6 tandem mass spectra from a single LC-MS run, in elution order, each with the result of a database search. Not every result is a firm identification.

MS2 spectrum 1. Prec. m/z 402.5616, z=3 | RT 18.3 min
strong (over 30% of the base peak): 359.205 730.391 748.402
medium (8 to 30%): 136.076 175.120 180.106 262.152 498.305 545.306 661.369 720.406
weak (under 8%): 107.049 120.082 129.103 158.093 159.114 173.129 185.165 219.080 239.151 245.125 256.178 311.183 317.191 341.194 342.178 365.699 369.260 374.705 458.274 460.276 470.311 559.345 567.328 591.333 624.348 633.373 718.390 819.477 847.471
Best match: VRLEYSVPSR
Certainty: near certain, 99%
PTMs: none
Chemical formula: C53H88N16O16
Intensity explained: 91%
Matched peaks: 175.12 = y1 | 262.15 = y2 | 359.21 = y3 | 180.11 = y3 2+ | 458.27 = y4 | 545.31 = y5 | 256.18 = b2 | 369.26 = b3 | 498.31 = b4 | 661.37 = b5 | 748.40 = b6 | 374.71 = b6 2+ | 847.47 = b7 | 158.09 = y1-NH3 | 245.13 = y2-NH3 | 341.19 = y3-H2O | 342.18 = y3-NH3 | 239.15 = b2-NH3 | 730.39 = b6-H2O | 365.70 = b6-H2O 2+ | 470.31 = a4 | 633.37 = a5 | 720.41 = a6 | 819.48 = a7 | 136.08 = imm(Y)

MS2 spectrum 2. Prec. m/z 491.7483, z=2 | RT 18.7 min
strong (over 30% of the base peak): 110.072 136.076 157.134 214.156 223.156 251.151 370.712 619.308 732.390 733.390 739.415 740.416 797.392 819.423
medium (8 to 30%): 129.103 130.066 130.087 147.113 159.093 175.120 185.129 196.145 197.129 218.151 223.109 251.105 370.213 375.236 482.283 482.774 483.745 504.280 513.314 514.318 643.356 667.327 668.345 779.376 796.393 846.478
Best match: YSLDETVR
Certainty: near certain, 99%
PTMs: none
Chemical formula: C42H67N11O16
Intensity explained: 24%
Matched peaks: 175.12 = y1 | 375.24 = y3 | 504.28 = y4 | 619.31 = y5 | 732.39 = y6 | 819.42 = y7 | 251.11 = b2 | 223.11 = a2 | 136.08 = imm(Y)

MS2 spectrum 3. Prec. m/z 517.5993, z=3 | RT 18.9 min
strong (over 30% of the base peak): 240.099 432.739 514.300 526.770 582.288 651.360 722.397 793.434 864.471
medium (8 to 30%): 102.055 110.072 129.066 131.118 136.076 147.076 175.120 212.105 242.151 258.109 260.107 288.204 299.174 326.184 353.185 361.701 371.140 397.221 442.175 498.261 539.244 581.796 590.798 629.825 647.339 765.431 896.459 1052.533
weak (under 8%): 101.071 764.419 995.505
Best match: EQLQGMAAAHPELR
Certainty: near certain, 99%
PTMs: none
Chemical formula: C65H107N21O21S
Intensity explained: 86%
Matched peaks: 175.12 = y1 | 288.20 = y2 | 514.30 = y4 | 651.36 = y5 | 326.18 = y5 2+ | 722.40 = y6 | 361.70 = y6 2+ | 793.43 = y7 | 397.22 = y7 2+ | 864.47 = y8 | 432.74 = y8 2+ | 995.51 = y9 | 498.26 = y9 2+ | 1052.53 = y10 | 526.77 = y10 2+ | 590.80 = y11 2+ | 647.34 = y12 2+ | 258.11 = b2 | 581.80 = y11-H2O 2+ | 582.29 = y11-NH3 2+ | 240.10 = b2-H2O | 353.19 = b3-H2O | 539.24 = b5-NH3 | 102.06 = a1 | 242.15 = int(QL) | 260.11 = int(GMA) | 299.17 = int(LQG) | 101.07 = imm(Q) | 110.07 = imm(H)

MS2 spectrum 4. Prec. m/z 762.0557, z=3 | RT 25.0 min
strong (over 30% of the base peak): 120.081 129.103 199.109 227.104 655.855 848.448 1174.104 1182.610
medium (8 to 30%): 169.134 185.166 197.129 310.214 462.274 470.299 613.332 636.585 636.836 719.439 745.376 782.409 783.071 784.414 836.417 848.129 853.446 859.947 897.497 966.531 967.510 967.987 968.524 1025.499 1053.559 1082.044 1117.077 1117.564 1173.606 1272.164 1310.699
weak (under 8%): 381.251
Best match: DKAGIQPADEGSFALGQHPAFK
Certainty: very likely, 90%
PTMs: none
Chemical formula: C102H154N28O32
Intensity explained: 36%
Matched peaks: 462.27 = y4 | 784.41 = y7 | 897.50 = y8 | 968.52 = y9 | 836.42 = y16 2+ | 613.33 = b6 | 1025.50 = b10 | 129.10 = y1-H2O | 227.10 = b2-NH3 | 120.08 = imm(F)

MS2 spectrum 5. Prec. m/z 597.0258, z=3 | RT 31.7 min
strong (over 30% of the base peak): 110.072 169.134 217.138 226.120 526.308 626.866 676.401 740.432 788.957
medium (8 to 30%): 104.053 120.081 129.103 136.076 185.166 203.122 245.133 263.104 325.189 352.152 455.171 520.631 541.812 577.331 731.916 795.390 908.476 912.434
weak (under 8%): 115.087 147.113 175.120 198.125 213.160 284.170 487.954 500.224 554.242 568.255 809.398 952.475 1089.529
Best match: LVPQVVAPEALRPMLR
Certainty: very likely, 90%
PTMs: none
Chemical formula: C81H141N23O20S
Intensity explained: 63%
Matched peaks: 175.12 = y1 | 541.81 = y9 2+ | 577.33 = y10 2+ | 626.87 = y11 2+ | 676.40 = y12 2+ | 740.43 = y13 2+ | 788.96 = y14 2+ | 526.31 = y14 3+ | 213.16 = b2 | 731.92 = y13-NH3 2+ | 185.17 = a2 | 198.13 = int(PQ-CO) | 217.14 = int(ML-CO) | 226.12 = int(PQ) | 245.13 = int(ML) | 325.19 = int(VPQ) | 104.05 = imm(M)

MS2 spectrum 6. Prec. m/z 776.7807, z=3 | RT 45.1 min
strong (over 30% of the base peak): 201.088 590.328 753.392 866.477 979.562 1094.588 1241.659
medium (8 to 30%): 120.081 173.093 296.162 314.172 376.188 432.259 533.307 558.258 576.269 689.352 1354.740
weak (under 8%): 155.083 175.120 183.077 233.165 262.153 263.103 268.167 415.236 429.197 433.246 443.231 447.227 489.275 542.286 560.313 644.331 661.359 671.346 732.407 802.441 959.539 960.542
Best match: ATAGPPLGPAIGPLGVNIMQVVQK
Certainty: toss-up, 60%
Matched peaks: 732.41 = y6 | 959.54 = y8 | 173.09 = b2 | 155.08 = b2-H2O | 590.33 = b7-H2O | 960.54 = y8 isotope

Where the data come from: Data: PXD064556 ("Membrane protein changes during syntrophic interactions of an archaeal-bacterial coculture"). The study's record names Nitratidesulfovibrio vulgaris str. Hildenborough and Methanococcus maripaludis S2. Sample conditions: material: whole cells; medium: CCMA medium, anaerobic, 37 °C; time: stationary phase. The digesting enzyme was trypsin. Measured on Orbitrap Exploris 480 (HCD).